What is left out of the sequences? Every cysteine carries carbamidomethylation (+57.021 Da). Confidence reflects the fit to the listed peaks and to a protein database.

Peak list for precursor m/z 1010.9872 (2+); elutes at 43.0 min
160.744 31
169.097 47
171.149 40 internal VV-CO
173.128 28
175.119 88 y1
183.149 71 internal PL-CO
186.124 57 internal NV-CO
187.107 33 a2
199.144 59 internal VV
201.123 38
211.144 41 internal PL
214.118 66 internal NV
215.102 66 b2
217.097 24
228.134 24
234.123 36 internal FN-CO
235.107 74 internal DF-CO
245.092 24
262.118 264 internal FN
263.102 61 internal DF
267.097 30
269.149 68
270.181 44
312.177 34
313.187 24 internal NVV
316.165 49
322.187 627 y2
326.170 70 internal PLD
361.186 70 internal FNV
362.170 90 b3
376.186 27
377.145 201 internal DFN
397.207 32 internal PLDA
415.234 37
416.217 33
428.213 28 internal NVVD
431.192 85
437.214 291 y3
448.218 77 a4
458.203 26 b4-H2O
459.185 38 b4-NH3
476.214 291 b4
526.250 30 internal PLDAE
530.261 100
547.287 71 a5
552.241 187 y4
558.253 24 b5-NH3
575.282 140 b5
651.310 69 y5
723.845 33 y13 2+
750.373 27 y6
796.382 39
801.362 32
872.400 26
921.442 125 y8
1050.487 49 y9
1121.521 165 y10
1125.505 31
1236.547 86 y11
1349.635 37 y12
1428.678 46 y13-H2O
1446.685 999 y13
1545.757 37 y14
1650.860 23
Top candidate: VDFNVPLDAEGNVVDDFR
Estimated probability: 99%
Modified residues: none; Elemental formula: C89H133N23O31; Share of listed intensity explained: 85%; Cleavages seen: 15 of 17; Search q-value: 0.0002; Observed mass: 2019.960 Da

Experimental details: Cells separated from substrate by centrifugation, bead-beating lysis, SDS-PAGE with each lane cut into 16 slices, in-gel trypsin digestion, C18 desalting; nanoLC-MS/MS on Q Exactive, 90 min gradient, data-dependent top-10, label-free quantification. The sample: organism: SEM1b microbial consortium (Ruminiclostridium thermocellum, Coprothermobacter proteolyticus, Methanothermobacter thermautotrophicus and others); material: cells from culture; medium: spruce cellulose medium; time: 13 h. Proteins were proteolysed with trypsin. The instrument in this experiment was Q Exactive; ions were fragmented by HCD.